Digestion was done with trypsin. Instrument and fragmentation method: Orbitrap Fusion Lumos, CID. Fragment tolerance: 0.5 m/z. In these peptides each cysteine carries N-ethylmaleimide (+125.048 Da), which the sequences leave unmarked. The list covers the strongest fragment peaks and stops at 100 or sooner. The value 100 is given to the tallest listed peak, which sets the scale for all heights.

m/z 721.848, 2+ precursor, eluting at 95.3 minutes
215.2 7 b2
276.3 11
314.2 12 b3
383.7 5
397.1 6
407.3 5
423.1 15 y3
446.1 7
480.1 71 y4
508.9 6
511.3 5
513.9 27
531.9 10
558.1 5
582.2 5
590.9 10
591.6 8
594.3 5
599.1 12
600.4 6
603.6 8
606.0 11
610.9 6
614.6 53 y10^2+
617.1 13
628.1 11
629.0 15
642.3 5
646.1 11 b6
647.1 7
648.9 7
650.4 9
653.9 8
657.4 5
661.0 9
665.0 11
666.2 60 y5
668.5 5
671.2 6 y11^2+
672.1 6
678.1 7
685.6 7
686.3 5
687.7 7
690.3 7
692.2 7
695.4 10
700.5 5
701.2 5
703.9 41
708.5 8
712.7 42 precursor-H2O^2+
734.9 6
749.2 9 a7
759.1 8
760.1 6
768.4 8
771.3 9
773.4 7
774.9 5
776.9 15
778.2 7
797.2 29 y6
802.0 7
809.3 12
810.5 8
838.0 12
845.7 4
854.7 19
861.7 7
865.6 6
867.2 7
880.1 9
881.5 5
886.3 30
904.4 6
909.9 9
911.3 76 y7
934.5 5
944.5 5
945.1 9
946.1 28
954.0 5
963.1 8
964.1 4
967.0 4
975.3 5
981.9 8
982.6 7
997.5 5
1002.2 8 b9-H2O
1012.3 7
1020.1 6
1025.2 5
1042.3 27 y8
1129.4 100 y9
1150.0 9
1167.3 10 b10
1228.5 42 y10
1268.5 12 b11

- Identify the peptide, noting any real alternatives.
  TLVSMNMWGFTR
Reliability: confident

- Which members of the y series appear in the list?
  y3, y4, y5, y6, y7, y8, y9, y10 and y11.